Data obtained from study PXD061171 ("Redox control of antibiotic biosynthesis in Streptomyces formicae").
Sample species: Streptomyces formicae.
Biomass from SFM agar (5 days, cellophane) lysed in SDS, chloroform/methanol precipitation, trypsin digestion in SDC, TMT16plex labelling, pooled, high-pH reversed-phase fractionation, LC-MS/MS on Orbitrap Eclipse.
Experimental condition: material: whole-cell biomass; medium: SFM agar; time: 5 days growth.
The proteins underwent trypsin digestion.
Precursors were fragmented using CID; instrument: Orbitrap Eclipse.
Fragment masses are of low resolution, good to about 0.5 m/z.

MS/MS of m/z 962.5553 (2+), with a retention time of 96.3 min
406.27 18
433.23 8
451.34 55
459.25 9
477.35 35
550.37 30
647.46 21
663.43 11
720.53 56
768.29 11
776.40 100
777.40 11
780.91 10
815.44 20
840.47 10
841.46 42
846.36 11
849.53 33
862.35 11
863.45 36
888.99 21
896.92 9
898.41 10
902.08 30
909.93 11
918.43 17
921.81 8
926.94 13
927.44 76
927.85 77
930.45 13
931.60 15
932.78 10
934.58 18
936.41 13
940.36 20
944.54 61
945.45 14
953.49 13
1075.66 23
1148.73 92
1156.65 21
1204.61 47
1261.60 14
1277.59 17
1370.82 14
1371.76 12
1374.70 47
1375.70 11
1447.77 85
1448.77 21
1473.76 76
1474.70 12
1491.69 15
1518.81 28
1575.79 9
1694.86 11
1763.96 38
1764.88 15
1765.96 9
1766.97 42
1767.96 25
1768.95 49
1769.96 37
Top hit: [TMTpro]-TAPSDWLEGLVK[TMTpro] [very high]
Mods: a TMTpro tag on the N-terminus and a TMTpro tag on K12 | Share of listed intensity explained: 48% | Bond coverage: 8 of 11 | Observed mass: 1923.096 Da | Peptide ends: one end was not made by the enzyme | Residues the ladder does not order: P3-D5, W6-L7
What each peak is: b1 at 406.27; y1-H2O at 433.23; y1 at 451.34; b2-H2O at 459.25; b2 at 477.35; y2 at 550.37; y3 at 663.43; y4 at 720.53; b5 at 776.40; b5 iso1 at 777.40; y5 at 849.53; p-H2O(2+) at 953.49; b7 at 1075.66; y7 at 1148.73; b8 at 1204.61; b9 at 1261.60; b10 at 1374.70; b10 iso1 at 1375.70; y10 at 1447.77; y10 iso1 at 1448.77; b11 at 1473.76; b11 iso1 at 1474.70; y11 at 1518.81